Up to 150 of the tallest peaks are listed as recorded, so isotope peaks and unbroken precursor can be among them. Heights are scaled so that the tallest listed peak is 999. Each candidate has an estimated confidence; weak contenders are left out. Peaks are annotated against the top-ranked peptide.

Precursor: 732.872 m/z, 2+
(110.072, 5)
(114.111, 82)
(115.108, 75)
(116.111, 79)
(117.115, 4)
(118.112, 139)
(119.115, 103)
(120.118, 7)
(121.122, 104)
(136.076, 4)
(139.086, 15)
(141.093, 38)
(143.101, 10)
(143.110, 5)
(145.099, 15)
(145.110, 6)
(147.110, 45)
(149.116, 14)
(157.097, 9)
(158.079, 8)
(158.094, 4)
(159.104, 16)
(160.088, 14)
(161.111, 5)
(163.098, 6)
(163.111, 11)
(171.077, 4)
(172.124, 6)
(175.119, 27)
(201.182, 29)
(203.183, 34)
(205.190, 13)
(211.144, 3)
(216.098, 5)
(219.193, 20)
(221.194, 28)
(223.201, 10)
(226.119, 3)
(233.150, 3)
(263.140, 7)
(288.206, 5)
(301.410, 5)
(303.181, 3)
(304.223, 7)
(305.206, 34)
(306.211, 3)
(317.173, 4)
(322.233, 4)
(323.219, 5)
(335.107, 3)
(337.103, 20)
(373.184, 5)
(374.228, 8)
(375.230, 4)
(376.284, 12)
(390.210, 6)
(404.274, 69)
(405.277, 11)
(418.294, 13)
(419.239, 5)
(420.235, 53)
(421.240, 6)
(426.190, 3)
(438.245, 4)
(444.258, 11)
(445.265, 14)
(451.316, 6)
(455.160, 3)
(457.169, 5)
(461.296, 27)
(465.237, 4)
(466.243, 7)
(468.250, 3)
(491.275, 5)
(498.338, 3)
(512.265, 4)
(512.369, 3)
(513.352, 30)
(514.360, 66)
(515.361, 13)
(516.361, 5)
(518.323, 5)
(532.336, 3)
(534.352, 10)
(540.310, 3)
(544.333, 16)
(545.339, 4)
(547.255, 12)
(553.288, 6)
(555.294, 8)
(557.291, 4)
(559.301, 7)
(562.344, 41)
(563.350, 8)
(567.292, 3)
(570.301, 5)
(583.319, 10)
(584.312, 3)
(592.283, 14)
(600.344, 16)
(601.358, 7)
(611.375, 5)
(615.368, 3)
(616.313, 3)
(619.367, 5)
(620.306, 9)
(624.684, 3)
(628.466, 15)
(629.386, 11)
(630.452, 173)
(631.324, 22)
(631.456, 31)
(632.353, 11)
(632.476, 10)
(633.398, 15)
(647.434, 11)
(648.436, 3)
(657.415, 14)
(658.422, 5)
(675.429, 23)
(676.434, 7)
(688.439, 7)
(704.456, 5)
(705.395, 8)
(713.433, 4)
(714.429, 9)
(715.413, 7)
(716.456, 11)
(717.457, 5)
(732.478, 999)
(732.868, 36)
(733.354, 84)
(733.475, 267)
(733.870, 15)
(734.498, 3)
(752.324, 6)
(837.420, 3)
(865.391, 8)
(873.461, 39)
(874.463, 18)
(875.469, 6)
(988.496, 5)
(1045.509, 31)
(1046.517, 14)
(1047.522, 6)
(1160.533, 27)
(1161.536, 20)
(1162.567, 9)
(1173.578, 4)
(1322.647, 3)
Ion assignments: [(175.119, "y1 +R"), (303.181, "y2 +Q"), (390.210, "y3 +S"), (600.344, "y5 +PI"), (713.433, "y6 +I"), (873.461, "y7 +C(cam)"), (988.496, "y8 +D"), (1045.509, "y9 +G"), (420.235, "b1 +(itraq8)-N(deam)"), (592.283, "b3 +GD"), (752.324, "b4 +C(cam)"), (865.391, "b5 +I"), (1162.567, "b8 +PIS"), (158.094, "y1-NH3"), (373.184, "y3-NH3"), (583.319, "y5-NH3"), (114.111, "reporter ion"), (115.108, "reporter ion"), (116.111, "reporter ion"), (117.115, "reporter ion"), (118.112, "reporter ion"), (119.115, "reporter ion"), (120.118, "reporter ion"), (121.122, "reporter ion"), (421.240, "b1 13C"), (874.463, "y7 13C"), (875.469, "y7 13C2"), (1046.517, "y9 13C"), (1047.522, "y9 13C2")]
Leading candidate: (itraq8)-N(deam)GDC(cam)IPISQR
Chance of being right: 0.99
Mods: an iTRAQ 8-plex tag on the N-terminus, deamidation on N1 and carbamidomethylation on C4; Theoretical neutral mass: 1463.7345 Da; Intensity explained: 24%; Backbone bonds with an ion: 8 of 9; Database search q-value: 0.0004; Neutral mass: 1463.729 Da

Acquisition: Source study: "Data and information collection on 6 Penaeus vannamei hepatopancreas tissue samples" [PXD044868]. Sample source (organism): Penaeus vannamei. Experimental condition: material: hepatopancreas; treatment: white spot syndrome virus infection; time: 12 h post infection. The enzyme used for digestion was trypsin. The instrument used was Q Exactive HF.